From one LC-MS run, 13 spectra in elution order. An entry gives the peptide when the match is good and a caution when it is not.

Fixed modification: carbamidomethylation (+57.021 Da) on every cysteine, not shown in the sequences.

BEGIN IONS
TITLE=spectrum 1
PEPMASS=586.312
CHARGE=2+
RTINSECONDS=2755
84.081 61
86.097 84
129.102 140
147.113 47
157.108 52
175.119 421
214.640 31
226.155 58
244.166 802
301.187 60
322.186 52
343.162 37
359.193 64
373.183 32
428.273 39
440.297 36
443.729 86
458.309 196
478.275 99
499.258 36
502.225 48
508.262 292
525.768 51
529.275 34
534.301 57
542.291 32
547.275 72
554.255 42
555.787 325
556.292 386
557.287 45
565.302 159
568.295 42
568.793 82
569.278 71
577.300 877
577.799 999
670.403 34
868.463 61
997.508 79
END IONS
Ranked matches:
1) SEREPLRER | 0.95
PTMs: none
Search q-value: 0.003
Matched peaks: 175.119 y(1) +R, 670.403 y(5), 478.275 y(7)^2+ +RE, 373.183 b(3) +SER, 502.225 b(4) +E, 868.463 b(7) +PLR, 997.508 b(8) +E, 499.258 b(8)^2+, 157.108 y(1)-H2O, 577.799 prec-NH3^2+, 86.097 imm L/I

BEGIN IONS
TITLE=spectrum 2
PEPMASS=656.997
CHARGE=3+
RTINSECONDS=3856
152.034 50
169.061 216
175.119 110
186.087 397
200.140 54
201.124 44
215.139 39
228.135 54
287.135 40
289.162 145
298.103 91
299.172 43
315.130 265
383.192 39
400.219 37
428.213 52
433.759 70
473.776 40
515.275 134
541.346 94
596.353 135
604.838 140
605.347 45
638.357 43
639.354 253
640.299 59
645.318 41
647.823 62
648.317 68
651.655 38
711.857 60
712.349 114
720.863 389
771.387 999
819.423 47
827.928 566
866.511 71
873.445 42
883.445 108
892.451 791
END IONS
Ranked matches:
1) GQELTQPADRPTSSPQTR | 0.90
PTMs: none
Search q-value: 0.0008
Matched peaks: 175.119 y(1) +R, 873.445 y(8), 515.275 y(9)^2+ +R, 720.863 y(13)^2+, 771.387 y(14)^2+ +T, 827.928 y(15)^2+ +L, 892.451 y(16)^2+ +E, 186.087 b(2) +GQ, 315.130 b(3) +E, 428.213 b(4) +L, 647.823 b(12)^2+, 648.317 y(12)-NH3^2+, 711.857 y(13)-H2O^2+, 712.349 y(13)-NH3^2+, 819.423 y(15)-NH3^2+, 883.445 y(16)-H2O^2+, 169.061 b(2)-NH3, 298.103 b(3)-NH3, 640.299 b(6)-NH3, 287.135 a(3), 400.219 a(4), 215.139 int(LT)

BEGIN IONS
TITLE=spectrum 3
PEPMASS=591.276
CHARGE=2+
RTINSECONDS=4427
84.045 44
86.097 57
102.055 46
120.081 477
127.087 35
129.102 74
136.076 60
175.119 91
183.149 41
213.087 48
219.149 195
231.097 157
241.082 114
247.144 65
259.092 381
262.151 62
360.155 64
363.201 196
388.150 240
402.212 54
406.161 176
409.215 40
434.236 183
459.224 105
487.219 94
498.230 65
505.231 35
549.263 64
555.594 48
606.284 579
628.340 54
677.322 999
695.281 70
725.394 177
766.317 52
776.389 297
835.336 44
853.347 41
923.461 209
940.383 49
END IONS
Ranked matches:
1) EEFVAGDTASR | 0.99
PTMs: none
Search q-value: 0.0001
Matched peaks: 175.119 y(1) +R, 262.151 y(2) +S, 434.236 y(4) +TA, 549.263 y(5) +D, 606.284 y(6) +G, 677.322 y(7) +A, 776.389 y(8) +V, 923.461 y(9) +F, 259.092 b(2) +EE, 406.161 b(3) +F, 505.231 b(4) +V, 241.082 b(2)-H2O, 388.150 b(3)-H2O, 487.219 b(4)-H2O, 102.055 a(1), 231.097 a(2), 219.149 int(FV-CO), 247.144 int(FV), 84.045 imm E-H2O, 120.081 imm F

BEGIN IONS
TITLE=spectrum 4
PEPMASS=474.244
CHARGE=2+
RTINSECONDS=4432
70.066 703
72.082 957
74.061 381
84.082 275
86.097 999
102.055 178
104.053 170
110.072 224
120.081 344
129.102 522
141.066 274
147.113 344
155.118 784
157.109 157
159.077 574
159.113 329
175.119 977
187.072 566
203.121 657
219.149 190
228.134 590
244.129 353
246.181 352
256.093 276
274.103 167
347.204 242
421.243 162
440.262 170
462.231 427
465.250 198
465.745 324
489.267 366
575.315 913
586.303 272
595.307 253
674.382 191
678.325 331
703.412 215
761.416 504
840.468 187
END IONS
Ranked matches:
1) GESVLDTAR | 0.99
PTMs: none
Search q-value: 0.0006
Matched peaks: 175.119 y(1) +R, 347.204 y(3) +TA, 462.231 y(4) +D, 575.315 y(5) +L, 674.382 y(6) +V, 761.416 y(7) +S, 187.072 b(2) +GE, 274.103 b(3) +S, 157.109 y(1)-H2O, 256.093 b(3)-H2O, 159.077 a(2), 72.082 imm V, 74.061 imm T, 86.097 imm L/I, 102.055 imm E

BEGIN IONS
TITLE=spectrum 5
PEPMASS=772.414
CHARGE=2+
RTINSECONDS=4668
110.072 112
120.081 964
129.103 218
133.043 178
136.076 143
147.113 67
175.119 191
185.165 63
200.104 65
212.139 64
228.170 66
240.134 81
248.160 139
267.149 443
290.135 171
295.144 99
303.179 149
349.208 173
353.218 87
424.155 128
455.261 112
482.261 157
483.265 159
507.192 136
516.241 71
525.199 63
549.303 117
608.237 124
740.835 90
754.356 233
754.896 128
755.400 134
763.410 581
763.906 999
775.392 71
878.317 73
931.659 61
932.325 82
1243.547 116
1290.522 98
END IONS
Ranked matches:
1) QLGVTNRPESSLSR | 0.60
Matched peaks: 175.119 y(1) +R, 549.303 y(5), 775.392 y(7) +PE, 482.261 b(5)-NH3, 763.410 prec-H2O^2+, 763.906 prec-NH3^2+

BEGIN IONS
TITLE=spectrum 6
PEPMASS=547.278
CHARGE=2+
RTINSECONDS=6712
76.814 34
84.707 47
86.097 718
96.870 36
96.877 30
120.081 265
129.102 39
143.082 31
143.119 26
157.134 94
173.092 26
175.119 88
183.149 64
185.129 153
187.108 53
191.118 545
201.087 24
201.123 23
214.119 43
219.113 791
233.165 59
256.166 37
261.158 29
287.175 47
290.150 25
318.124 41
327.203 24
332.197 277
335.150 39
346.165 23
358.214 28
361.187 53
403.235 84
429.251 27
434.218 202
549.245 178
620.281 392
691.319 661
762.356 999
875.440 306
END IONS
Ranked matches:
1) AFIAAADVCR | 0.99
PTMs: only the fixed ones
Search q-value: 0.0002
Matched peaks: 175.119 y(1) +R, 335.150 y(2) +C, 434.218 y(3) +V, 549.245 y(4) +D, 620.281 y(5) +A, 691.319 y(6) +A, 346.165 y(6)^2+, 762.356 y(7) +A, 875.440 y(8) +I, 219.113 b(2) +AF, 332.197 b(3) +I, 403.235 b(4) +A, 318.124 y(2)-NH3, 191.118 a(2), 143.082 int(AA), 157.134 int(IA-CO), 185.129 int(IA), 214.119 int(AAA), 233.165 int(FI-CO), 256.166 int(IAA), 261.158 int(FI), 327.203 int(IAAA), 86.097 imm L/I, 120.081 imm F

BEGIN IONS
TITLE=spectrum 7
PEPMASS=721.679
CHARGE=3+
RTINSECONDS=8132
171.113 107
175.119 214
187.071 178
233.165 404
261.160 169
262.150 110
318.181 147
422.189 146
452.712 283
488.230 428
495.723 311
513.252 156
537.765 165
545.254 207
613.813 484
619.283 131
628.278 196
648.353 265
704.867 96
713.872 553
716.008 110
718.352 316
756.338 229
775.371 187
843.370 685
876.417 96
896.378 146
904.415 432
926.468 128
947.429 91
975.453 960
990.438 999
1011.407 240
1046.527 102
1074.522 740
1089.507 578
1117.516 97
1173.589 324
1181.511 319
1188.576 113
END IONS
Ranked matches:
1) RFDEAVGEAVVFSQDNHSR | 0.99
PTMs: none
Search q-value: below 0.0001
Matched peaks: 175.119 y(1) +R, 262.150 y(2) +S, 513.252 y(4) +NH, 628.278 y(5) +D, 756.338 y(6) +Q, 843.370 y(7) +S, 422.189 y(7)^2+, 990.438 y(8) +F, 495.723 y(8)^2+, 1089.507 y(9) +V, 545.254 y(9)^2+, 1188.576 y(10) +V, 619.283 b(5), 718.352 b(6) +V, 775.371 b(7) +G, 904.415 b(8) +E, 452.712 b(8)^2+, 975.453 b(9) +A, 488.230 b(9)^2+, 1074.522 b(10) +V, 537.765 b(10)^2+, 1173.589 b(11) +V, 876.417 a(8), 1046.527 a(10), 716.008 prec-NH3^3+, 171.113 int(AV), 187.071 int(GE)

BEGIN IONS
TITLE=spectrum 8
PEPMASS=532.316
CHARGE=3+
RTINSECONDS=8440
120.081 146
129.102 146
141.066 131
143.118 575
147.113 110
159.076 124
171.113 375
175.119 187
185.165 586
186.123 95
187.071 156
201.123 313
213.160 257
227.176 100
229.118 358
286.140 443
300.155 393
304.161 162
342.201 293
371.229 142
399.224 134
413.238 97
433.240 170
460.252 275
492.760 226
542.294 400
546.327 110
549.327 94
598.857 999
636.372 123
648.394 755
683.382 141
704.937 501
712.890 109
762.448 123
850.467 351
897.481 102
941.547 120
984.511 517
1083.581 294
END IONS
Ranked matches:
1) ADLVVRPLTVAGVER | 0.99
PTMs: none
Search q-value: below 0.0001
Matched peaks: 175.119 y(1) +R, 304.161 y(2) +E, 460.252 y(4) +GV, 941.547 y(9), 549.327 y(10)^2+ +R, 598.857 y(11)^2+ +V, 648.394 y(12)^2+ +V, 704.937 y(13)^2+ +L, 762.448 y(14)^2+ +D, 187.071 b(2) +AD, 300.155 b(3) +L, 399.224 b(4) +V, 159.076 a(2), 371.229 a(4), 286.140 int(GVE)

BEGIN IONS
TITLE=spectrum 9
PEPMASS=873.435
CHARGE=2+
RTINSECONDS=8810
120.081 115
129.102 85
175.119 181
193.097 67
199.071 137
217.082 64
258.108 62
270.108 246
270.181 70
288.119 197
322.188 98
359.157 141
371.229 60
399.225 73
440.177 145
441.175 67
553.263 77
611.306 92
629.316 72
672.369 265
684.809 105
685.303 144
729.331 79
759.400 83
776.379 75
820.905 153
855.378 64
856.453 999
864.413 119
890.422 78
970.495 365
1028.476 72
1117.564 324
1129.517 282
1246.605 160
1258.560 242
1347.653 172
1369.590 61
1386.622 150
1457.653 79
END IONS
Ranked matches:
1) LGVETEFNPSPGETLR | 0.90
PTMs: none
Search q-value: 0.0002
Matched peaks: 175.119 y(1) +R, 672.369 y(6), 759.400 y(7) +S, 856.453 y(8) +P, 970.495 y(9) +N, 1117.564 y(10) +F, 1246.605 y(11) +E, 1347.653 y(12) +T, 270.181 b(3) +LGV, 399.225 b(4) +E, 629.316 b(6) +TE, 776.379 b(7) +F, 890.422 b(8) +N, 611.306 b(6)-H2O, 371.229 a(4), 270.108 int(GET-H2O), 288.119 int(GET), 120.081 imm F

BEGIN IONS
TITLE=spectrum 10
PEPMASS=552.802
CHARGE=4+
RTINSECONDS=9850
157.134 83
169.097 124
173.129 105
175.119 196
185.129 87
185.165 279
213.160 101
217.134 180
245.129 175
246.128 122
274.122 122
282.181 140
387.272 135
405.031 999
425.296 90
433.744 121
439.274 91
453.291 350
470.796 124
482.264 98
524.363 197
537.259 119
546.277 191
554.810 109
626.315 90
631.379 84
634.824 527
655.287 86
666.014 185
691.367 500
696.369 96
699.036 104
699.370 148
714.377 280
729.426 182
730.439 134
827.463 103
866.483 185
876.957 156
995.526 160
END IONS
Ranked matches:
1) LVDKGNSIICIEHNLDVIR | 0.99
PTMs: only the fixed ones
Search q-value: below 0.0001
Matched peaks: 175.119 y(1) +R, 387.272 y(3) +VI, 729.426 y(6) +NLD, 866.483 y(7) +H, 433.744 y(7)^2+, 995.526 y(8) +E, 554.810 y(9)^2+ +I, 634.824 y(10)^2+ +C, 691.367 y(11)^2+ +I, 876.957 y(15)^2+, 666.014 y(17)^3+ +DK, 699.036 y(18)^3+ +V, 213.160 b(2) +LV, 714.377 b(7), 827.463 b(8) +I, 626.315 y(10)-NH3^2+, 696.369 b(7)-H2O, 185.165 a(2), 246.128 int(IC-CO), 274.122 int(IC), 699.370 y(18)^3+ 13C

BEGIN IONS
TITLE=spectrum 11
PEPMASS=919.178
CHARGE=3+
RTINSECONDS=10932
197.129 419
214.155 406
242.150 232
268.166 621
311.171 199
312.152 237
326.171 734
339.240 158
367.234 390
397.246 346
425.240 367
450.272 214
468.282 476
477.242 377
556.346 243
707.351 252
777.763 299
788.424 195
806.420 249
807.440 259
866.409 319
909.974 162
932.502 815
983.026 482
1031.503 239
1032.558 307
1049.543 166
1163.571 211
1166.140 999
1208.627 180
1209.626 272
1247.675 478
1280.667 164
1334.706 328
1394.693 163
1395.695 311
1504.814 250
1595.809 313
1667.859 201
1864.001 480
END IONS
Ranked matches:
1) LDPVPAVVTPVYGLSPETIHNPNVVK | 0.90
PTMs: none
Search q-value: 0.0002
Matched peaks: 556.346 y(5), 1247.675 y(11), 1334.706 y(12) +S, 1504.814 y(14) +GL, 1864.001 y(17) +PVY, 932.502 y(17)^2+, 983.026 y(18)^2+ +T, 1032.558 y(19)^2+ +V, 1166.140 y(22)^2+ +PAV, 326.171 b(3) +LDP, 425.240 b(4) +V, 397.246 a(4), 197.129 int(PV), 268.166 int(VPA), 311.171 int(PNV), 367.234 int(VPAV), 468.282 int(PAVVT)

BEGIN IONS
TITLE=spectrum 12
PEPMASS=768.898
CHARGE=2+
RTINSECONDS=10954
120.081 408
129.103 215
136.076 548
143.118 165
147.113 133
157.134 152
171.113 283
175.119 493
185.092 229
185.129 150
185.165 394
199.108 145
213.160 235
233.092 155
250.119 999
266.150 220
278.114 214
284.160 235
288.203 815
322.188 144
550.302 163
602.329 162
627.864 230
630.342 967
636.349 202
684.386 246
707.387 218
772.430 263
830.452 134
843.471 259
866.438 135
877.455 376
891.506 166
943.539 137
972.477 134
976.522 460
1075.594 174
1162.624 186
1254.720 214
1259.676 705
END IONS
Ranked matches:
1) NYPSVVNNVFDIR | 0.99
PTMs: none
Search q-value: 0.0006
Matched peaks: 175.119 y(1) +R, 288.203 y(2) +I, 550.302 y(4) +FD, 877.455 y(7) +NNV, 976.522 y(8) +V, 1075.594 y(9) +V, 1162.624 y(10) +S, 1259.676 y(11) +P, 630.342 y(11)^2+, 278.114 b(2) +NY, 250.119 a(2), 185.092 int(PS), 266.150 int(PSV-H2O), 284.160 int(PSV), 120.081 imm F, 136.076 imm Y

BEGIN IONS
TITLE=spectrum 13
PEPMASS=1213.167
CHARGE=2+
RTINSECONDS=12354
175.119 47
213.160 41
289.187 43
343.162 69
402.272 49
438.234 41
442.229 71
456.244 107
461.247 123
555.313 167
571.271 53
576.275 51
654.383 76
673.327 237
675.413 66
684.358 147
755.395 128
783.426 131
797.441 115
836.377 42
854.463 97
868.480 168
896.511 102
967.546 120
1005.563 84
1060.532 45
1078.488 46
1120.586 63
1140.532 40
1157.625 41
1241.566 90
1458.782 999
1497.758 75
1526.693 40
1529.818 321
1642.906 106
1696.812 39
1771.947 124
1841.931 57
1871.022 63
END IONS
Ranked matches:
1) LVAGDVVELAPQLDSSGVSSVLAAK | 0.99
PTMs: none
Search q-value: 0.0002
Matched peaks: 289.187 y(3) +AAK, 402.272 y(4) +L, 1005.563 y(11), 1120.586 y(12) +D, 1458.782 y(15) +PQL, 1529.818 y(16) +A, 1642.906 y(17) +L, 1771.947 y(18) +E, 1871.022 y(19) +V, 213.160 b(2) +LV, 456.244 b(5) +AGD, 555.313 b(6) +V, 654.383 b(7) +V, 783.426 b(8) +E, 896.511 b(9) +L, 967.546 b(10) +A, 438.234 b(5)-H2O, 343.162 int(VAGD)

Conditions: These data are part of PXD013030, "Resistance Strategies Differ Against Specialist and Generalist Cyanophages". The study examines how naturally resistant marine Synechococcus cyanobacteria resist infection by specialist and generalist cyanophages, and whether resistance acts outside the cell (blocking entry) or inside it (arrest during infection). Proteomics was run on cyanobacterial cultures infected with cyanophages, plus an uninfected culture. Sample details: organism: Synechococcus; treatment: cyanophage infection. Enzymatic digestion was performed using trypsin. These are HCD spectra acquired on Q Exactive.